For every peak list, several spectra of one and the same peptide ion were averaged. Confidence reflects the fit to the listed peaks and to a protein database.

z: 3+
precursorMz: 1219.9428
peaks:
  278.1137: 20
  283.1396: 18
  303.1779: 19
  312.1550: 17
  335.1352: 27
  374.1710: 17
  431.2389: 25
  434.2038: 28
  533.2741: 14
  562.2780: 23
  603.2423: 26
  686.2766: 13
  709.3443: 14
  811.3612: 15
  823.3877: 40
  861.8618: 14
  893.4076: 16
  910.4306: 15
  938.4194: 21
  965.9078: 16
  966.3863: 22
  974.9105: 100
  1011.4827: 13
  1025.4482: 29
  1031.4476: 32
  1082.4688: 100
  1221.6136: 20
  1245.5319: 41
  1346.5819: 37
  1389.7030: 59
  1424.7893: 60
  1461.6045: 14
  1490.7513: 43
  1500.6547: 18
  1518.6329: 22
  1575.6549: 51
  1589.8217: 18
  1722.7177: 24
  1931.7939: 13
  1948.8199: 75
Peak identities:
1389.7030  y12
1490.7513  y13 +T
1589.8217  y14 +V
Likeliest peptide: AM(+15.99)PN(+0.98)TPALVNAGMTSVTPNALVTPEDTADVLNIFR
Match confidence: 0.15
Lower-ranked matches: AM(+15.99)PNTPALVN(+0.98)AGMTSVTPNALVTPEDTADVLNIFR - 0.15; AMPNTPALVNAGM(+15.99)TSVTPN(+0.98)ALVTPEDTADVLNIFR - 0.15; AM(+15.99)PNTPALVNAGMTSVTPN(+0.98)ALVTPEDTADVLNIFR - 0.10; something else - 0.45

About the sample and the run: Source species: Escherichia coli. How were the ions fragmented? By HCD.